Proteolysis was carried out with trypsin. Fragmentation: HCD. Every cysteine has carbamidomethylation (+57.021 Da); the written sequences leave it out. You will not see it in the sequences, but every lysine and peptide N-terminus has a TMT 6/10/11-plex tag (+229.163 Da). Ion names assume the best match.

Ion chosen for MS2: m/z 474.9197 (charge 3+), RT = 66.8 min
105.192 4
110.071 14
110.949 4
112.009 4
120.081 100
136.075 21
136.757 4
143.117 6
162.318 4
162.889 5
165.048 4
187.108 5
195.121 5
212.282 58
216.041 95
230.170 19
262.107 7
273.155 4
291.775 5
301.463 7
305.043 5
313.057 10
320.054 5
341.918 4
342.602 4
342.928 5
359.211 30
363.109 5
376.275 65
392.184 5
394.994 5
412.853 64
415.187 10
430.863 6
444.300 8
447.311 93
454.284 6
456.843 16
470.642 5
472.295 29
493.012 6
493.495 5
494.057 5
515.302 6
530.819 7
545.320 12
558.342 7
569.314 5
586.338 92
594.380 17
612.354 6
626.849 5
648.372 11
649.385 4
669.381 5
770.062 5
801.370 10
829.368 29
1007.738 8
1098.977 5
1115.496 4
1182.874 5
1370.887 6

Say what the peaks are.
  120.081 imm F
  136.075 imm Y
  216.041 imm Y(ph)
  230.170 whole tag
  359.211 b1
  376.275 y1
  444.300 a2
  447.311 y2
  454.284 b2-18
  472.295 b2
  558.342 a3
  569.314 b3-17
  586.338 b3
  594.380 y3
  801.370 a4
  829.368 b4

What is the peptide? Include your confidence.
ELNY(ph)FAK (prob. 99%)